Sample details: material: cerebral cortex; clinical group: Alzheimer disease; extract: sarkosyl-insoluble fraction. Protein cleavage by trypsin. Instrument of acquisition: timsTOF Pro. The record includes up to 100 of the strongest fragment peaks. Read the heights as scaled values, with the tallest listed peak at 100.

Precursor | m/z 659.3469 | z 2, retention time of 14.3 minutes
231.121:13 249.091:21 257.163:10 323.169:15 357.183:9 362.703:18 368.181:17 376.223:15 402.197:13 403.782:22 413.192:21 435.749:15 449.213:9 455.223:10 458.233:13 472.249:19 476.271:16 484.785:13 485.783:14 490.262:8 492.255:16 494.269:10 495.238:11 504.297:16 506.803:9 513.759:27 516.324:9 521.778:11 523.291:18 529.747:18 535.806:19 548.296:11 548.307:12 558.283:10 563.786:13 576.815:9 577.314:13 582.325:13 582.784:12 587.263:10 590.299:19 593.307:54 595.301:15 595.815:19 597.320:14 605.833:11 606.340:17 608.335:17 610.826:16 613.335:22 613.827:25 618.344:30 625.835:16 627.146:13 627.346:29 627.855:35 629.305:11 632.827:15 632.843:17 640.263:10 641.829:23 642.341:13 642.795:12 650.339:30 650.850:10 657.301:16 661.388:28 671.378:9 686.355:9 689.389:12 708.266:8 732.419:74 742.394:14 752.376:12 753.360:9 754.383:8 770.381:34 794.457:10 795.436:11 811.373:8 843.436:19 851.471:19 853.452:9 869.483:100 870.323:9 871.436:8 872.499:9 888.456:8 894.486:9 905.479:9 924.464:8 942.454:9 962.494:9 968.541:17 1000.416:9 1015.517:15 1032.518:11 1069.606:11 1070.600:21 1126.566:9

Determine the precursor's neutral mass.
Subtract 1.00728 from the m/z and multiply the result by 2: 1316.679 Da.

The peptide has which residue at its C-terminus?
Lysine (K).

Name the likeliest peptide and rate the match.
{"M[+15.9949]TTVHAITATQK": "99%"}

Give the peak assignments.
y3 at 376.223, y5 at 548.307, y6 at 661.388, y7 at 732.419, y8 at 869.483, y9 at 968.541, y9++ at 484.785, y10 at 1069.606, b2 at 249.091, b4 at 449.213, b6 at 657.301, b7 at 770.381, b8 at 871.436, b9 at 942.454, y2-H2O at 257.163, y8-H2O at 851.471, y9-NH3++ at 476.271, y11-H2O++ at 576.815, y11-NH3++ at 577.314, b6-CH4SO at 593.307, b7-H2O at 752.376, b9-H2O at 924.464, a6 at 629.305, a7 at 742.394, a8 at 843.436, precursor-CH4SO++ at 627.346, precursor-H2O++ at 650.339, internal TATQ at 402.197

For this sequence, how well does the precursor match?
The theoretical m/z is 659.3452, which gives an error of +2.6 ppm.

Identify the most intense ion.
The peak at m/z 869.483 is the ion y8, which here means the last 8 residues (HAITATQK), charge 1+.

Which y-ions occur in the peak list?
y3, y5, y6, y7, y8, y9 and y10.

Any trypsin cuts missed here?
No, none.